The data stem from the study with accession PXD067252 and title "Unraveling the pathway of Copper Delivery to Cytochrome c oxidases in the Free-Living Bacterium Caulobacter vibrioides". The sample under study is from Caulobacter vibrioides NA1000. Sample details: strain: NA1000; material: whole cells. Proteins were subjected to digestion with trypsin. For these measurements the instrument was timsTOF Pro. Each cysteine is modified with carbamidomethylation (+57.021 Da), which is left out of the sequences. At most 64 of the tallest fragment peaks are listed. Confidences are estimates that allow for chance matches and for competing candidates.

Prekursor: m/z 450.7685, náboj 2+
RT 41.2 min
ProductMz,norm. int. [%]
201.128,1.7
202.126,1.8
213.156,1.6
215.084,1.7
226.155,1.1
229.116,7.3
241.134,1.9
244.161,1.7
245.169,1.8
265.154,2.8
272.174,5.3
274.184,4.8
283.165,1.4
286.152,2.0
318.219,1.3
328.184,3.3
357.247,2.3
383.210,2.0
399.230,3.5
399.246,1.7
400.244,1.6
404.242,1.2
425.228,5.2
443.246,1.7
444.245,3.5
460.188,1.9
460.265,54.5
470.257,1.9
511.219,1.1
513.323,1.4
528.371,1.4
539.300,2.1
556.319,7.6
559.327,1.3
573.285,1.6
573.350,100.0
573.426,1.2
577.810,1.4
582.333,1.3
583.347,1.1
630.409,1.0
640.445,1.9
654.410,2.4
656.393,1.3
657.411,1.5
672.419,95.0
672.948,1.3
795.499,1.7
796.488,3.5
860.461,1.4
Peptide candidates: {"DLVLWVR": "98%"}
Mods: none
Elemental formula: C43H69N11O10
Mass error: -0.5 ppm
Intensity explained: 78%
Cleavages seen: 4 of 6
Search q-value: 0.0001
Protein's organism: Caulobacter vibrioides
Interpreted peaks: 229.116: b2; 274.184: y2; 286.152: WV internal; 328.184: b3; 443.246: y3-NH3; 460.265: y3; 556.319: y4-NH3; 573.350: y4; 672.419: y5